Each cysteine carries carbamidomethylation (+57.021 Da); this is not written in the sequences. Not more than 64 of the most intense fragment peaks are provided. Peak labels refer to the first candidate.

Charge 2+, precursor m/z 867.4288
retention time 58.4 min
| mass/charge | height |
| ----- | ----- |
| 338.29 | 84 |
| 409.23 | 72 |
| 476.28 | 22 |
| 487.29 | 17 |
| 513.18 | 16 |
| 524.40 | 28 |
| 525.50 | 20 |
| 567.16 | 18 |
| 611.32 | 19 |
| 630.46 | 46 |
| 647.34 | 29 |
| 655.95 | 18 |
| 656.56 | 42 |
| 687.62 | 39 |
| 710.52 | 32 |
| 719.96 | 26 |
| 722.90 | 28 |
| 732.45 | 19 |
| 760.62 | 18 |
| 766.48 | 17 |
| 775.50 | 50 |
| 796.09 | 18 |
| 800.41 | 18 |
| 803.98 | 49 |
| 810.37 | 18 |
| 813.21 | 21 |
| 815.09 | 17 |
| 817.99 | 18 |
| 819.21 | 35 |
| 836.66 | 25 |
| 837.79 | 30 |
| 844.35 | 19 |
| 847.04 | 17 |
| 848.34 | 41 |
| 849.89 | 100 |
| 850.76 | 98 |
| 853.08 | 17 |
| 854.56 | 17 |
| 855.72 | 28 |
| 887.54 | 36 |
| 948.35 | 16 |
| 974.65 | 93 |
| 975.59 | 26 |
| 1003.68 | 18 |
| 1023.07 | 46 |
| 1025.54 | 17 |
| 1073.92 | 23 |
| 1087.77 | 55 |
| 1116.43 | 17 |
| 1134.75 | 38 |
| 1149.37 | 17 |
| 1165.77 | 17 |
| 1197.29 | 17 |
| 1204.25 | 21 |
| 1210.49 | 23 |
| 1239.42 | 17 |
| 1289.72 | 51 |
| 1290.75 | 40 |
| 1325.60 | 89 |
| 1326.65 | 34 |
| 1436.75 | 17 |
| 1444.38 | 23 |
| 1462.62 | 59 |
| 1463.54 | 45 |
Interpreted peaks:
- 974.65: y8
- 1325.60: b12
- 409.23: y3
- 1462.62: b13
- 1087.77: y9
- 1289.72: y11
- 775.50: y13^2
- 1463.54: b13 M+1
- 1290.75: y11 M+1
- 687.62: y5
- 887.54: y7
- 819.21: y14^2
- 1326.65: b12 M+1
- 647.34: b6
- 524.40: y4
- 975.59: y8 M+1
- 800.41: y6
- 760.62: b7
- 1436.75: y12
Likeliest peptide: PSLFSDLSSLYDHPR, 99%
Modifications: none
Formula: C78H116N20O25
Error: +0.6 ppm
Explained intensity: 40%
Backbone bonds with an ion: 12 of 14
Specificity: one end was not made by the enzyme

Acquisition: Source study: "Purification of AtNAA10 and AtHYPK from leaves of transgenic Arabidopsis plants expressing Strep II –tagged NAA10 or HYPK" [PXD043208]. Sample species: Arabidopsis thaliana. Strep II-tagged NAA10 (in Col-0 background) and HYPK (in hypk-3 mutant background) were expressed in transgenic Arabidopsis, and the tagged proteins were affinity-purified from leaves of six-week-old short-day soil-grown plants to identify interaction partners of the N-terminal acetyltransferase A complex by mass spectrometry. Sample details: material: leaf; time: 6 weeks after germination; medium: soil, short-day; extract: Strep-Tactin XT affinity pull-down eluate. The peptides result from digestion with trypsin. The measurements used Q Exactive HF as the mass spectrometer and CID for fragmentation. Fragment tolerance: 0.5 m/z.